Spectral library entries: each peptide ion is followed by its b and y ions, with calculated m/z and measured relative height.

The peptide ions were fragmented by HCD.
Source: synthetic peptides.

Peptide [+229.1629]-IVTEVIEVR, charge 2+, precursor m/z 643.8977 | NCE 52
```
175.119 = 100 (y1)
274.187 = 70 (y2)
343.254 = 64 (b1)
403.230 = 6 (y3)
442.323 = 34 (b2)
516.314 = 5 (y4)
543.370 = 26 (b3)
615.382 = 7 (y5)
672.413 = 63 (b4)
744.425 = 3 (y6)
771.481 = 17 (b5)
845.473 = 2 (y7)
884.565 = 2 (b6)
944.541 = 2 (y8)
```

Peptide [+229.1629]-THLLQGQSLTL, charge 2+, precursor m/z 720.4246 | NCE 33
```
132.102 = 4 (y1)
233.150 = 43 (y2)
331.218 = 8 (b1)
411.755 = 83 (b5^2)
440.266 = 45 (b6^2)
468.277 = 51 (b2)
504.295 = 89 (b7^2)
547.811 = 100 (b8^2)
581.361 = 83 (b3)
604.353 = 8 (b9^2)
654.877 = 11 (b10^2)
694.445 = 92 (b4)
822.503 = 51 (b5)
879.525 = 25 (b6)
1007.584 = 21 (b7)
1094.616 = 11 (b8)
1207.700 = 6 (b9)
```

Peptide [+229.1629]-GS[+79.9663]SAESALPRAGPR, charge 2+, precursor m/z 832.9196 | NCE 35
```
175.119 = 100 (y1)
272.172 = 22 (y2)
287.192 = 76 (b1)
329.193 = 36 (y3)
400.230 = 62 (y4)
454.190 = 18 (b2)
462.772 = 21 (y9^2)
541.222 = 6 (b3)
562.812 = 8 (y11^2)
606.328 = 42 (y12^2)
612.259 = 12 (b4)
653.384 = 76 (y6)
741.302 = 28 (b5)
745.864 = 7 (b13^2)
837.505 = 19 (y8)
924.537 = 53 (y9)
1012.455 = 14 (b8)
1053.580 = 20 (y10)
1124.617 = 17 (y11)
1211.649 = 29 (y12)
```

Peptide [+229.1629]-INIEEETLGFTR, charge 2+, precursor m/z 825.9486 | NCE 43
```
175.119 = 92 (y1)
276.167 = 19 (y2)
343.254 = 72 (b1)
423.235 = 9 (y3)
457.297 = 100 (b2)
480.257 = 24 (y4)
570.381 = 36 (b3)
593.341 = 16 (y5)
694.388 = 29 (y6)
699.424 = 46 (b4)
823.431 = 17 (y7)
828.466 = 28 (b5)
952.473 = 14 (y8)
957.509 = 29 (b6)
1058.557 = 12 (b7)
1081.516 = 9 (y9)
1171.641 = 1 (b8)
1194.600 = 5 (y10)
1228.662 = 3 (b9)
1308.643 = 12 (y11)
1476.778 = 2 (b11)
```

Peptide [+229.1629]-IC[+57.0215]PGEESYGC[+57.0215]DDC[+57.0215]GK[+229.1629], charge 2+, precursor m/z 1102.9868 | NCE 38
```
343.254 = 80 (b1)
376.276 = 32 (y1)
433.297 = 27 (y2)
503.285 = 78 (b2)
593.328 = 100 (y3)
600.338 = 4 (b3)
657.359 = 9 (b4)
708.355 = 72 (y4)
786.402 = 19 (b5)
823.382 = 25 (y5)
915.444 = 17 (b6)
983.412 = 8 (y6)
1002.476 = 12 (b7)
1040.434 = 27 (y7)
1165.540 = 4 (b8)
1203.497 = 10 (y8)
1222.561 = 4 (b9)
1290.529 = 14 (y9)
1419.572 = 6 (y10)
1497.619 = 6 (b11)
1702.689 = 6 (y13)
```

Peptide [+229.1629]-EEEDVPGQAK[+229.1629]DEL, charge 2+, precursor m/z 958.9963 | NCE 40
```
359.213 = 22 (b1)
488.255 = 16 (b2)
617.298 = 11 (b3)
732.325 = 100 (b4)
733.429 = 5 (y4)
771.414 = 1 (b10^2)
804.466 = 6 (y5)
828.928 = 4 (b11^2)
831.393 = 17 (b5)
928.446 = 2 (b6)
932.525 = 2 (y6)
985.468 = 2 (b7)
989.547 = 4 (y7)
1086.599 = 19 (y8)
1113.526 = 3 (b8)
1184.563 = 1 (b9)
1185.668 = 4 (y9)
```

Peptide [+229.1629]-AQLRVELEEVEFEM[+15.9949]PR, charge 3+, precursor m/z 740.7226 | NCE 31
```
272.172 = 33 (y2)
349.729 = 33 (b4^2)
419.207 = 17 (y3)
463.785 = 67 (b6^2)
584.848 = 50 (b8^2)
649.369 = 67 (b9^2)
695.318 = 33 (y5)
698.904 = 33 (b10^2)
763.425 = 100 (b11^2)
824.361 = 17 (y6)
836.959 = 33 (b12^2)
901.480 = 100 (b13^2)
923.429 = 17 (y7)
974.998 = 17 (b14^2)
```

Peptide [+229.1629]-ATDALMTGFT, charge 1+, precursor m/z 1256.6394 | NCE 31
```
301.207 = 13 (b1)
402.255 = 8 (b2)
517.282 = 87 (b3)
588.319 = 75 (b4)
701.403 = 100 (b5)
832.444 = 63 (b6)
933.491 = 29 (b7)
990.513 = 30 (b8)
1137.581 = 20 (b9)
```